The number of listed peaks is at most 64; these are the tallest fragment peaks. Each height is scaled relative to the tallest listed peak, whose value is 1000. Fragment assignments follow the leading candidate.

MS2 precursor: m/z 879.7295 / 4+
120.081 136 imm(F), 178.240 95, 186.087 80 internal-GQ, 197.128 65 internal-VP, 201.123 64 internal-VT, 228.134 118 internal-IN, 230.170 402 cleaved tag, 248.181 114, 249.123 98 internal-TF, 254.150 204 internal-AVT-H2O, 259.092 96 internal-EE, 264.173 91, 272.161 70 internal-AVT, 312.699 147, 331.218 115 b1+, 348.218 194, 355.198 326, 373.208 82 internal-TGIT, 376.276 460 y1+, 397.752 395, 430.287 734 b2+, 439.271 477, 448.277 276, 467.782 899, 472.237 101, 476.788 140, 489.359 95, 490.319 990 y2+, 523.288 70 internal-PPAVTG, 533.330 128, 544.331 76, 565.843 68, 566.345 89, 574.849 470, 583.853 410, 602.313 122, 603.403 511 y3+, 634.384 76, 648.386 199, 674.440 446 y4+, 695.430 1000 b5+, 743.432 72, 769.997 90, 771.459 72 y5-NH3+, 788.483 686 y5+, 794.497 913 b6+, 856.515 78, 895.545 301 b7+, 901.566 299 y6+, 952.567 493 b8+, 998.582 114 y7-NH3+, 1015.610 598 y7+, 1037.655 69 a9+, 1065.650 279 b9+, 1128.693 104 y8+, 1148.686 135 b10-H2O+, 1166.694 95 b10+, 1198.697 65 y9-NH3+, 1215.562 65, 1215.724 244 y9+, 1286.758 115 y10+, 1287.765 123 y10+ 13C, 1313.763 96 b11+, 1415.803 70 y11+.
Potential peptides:
1. (+229.16)-TVPPAVTGITFLSGGQSEEEASINLNAINK(+229.16) (99%)
PTMs: a TMT 6/10/11-plex tag on the N-terminus and a TMT 6/10/11-plex tag on K30; Molecular formula: C149[13C]8H257N37[15N]2O51; Calculated mass: 3514.8925 Da; Intensity explained: 67%; Bond coverage: 20 of 29; From protein: Fructose-bisphosphate aldolase (ALDOA, A0ABI7ZTN8); Location: 339-368; Precursor neutral mass: 3514.889 Da; Order not shown by the fragments: P3-A5, L12-E19

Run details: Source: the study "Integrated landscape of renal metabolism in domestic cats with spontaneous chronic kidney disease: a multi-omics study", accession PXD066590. Source species: Felis catus. Conditions of this sample: material: kidney medulla. Peptides were produced with trypsin as the protease. The peptides were measured on Orbitrap Fusion Lumos.